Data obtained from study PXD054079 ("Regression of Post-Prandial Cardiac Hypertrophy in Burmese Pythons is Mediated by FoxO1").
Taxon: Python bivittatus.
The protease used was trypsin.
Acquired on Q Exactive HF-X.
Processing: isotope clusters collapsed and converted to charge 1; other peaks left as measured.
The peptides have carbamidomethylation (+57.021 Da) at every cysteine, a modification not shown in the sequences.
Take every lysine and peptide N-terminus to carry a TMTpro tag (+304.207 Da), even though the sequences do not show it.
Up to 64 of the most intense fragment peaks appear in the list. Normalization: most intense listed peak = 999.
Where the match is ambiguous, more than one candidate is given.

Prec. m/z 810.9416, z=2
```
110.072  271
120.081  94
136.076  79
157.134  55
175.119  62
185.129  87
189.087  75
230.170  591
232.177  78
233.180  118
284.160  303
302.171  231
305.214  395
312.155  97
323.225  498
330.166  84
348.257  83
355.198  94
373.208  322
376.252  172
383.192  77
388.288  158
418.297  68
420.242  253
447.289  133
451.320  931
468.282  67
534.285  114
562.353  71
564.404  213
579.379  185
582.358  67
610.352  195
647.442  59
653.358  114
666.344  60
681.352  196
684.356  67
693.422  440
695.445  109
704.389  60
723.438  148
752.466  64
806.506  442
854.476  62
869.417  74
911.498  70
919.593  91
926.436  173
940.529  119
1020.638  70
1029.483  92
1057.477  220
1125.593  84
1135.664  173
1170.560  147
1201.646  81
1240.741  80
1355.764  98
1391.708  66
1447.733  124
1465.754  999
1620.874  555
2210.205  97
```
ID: DNFMGGMIK
Match probability: 0.99
Modifications: only the fixed ones; Calculated mass: 1619.8661 Da; Share of listed intensity explained: 34%; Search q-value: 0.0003; From protein: Extended synaptotagmin-1 (ESYT1, A0A9F2QUH5); Position in protein: 651-659; Organism: Python bivittatus; Precursor neutral mass: 1619.869 Da; Order taken from the database: M4-G5
Fragment annotation: 120.081 Imm-F; 305.214 whole tag; 420.242 b1; 451.320 y1; 534.285 b2; 564.404 y2; 653.358 a3; 681.352 b3; 695.445 y3; 752.466 y4; 869.417 b5; 926.436 b6; 940.529 y6; 1029.483 a7; 1057.477 b7; 1170.560 b8; 1201.646 y8; 1620.874 prec